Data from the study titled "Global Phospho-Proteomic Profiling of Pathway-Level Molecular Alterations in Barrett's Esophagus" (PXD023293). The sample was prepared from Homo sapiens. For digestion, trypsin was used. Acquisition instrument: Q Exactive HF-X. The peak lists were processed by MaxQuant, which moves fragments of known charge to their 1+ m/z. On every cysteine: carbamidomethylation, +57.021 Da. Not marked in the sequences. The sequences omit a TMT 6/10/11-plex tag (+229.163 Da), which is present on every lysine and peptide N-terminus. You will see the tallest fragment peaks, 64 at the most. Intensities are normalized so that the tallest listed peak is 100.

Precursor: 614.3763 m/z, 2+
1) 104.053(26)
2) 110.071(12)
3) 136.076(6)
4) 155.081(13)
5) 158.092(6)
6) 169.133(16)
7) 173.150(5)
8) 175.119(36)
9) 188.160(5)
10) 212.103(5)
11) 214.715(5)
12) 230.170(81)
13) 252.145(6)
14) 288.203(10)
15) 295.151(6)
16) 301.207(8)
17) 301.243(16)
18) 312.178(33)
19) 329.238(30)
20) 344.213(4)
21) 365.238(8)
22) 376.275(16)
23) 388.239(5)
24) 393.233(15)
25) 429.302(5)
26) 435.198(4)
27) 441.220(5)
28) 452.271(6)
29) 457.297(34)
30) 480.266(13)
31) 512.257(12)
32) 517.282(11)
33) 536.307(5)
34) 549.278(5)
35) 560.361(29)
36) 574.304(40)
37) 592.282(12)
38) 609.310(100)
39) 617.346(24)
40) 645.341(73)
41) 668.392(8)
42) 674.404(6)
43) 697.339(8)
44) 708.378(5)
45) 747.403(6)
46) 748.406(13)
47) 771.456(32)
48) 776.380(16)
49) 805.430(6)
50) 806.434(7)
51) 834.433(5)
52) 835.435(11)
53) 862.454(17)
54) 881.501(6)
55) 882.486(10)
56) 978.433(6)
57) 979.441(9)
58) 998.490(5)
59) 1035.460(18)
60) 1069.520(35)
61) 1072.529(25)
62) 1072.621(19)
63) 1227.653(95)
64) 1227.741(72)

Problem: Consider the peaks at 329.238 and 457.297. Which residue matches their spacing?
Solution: The match is glutamine (Q): gap 128.059, residue mass 128.059.

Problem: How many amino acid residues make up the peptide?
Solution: A total of 7 residues.

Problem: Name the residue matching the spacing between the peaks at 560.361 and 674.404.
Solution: For a gap of 114.043, the match is asparagine (N), with residue mass 114.043.

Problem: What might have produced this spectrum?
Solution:
- VQPNPSK (very likely, 95%)

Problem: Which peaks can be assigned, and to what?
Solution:
230.170: tag ion
1227.741: p
457.297: b2
771.456: y5
329.238: b1
560.361: y3
376.275: y1
301.243: a1
882.486: y6-NH3
668.392: b4
674.404: y4
881.501: y6-H2O
429.302: a2

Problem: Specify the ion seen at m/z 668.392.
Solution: The annotation at m/z 668.392 is b4, which stands for the first 4 residues (VQPN), charge 1+.

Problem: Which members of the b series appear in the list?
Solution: b1, b2 and b4.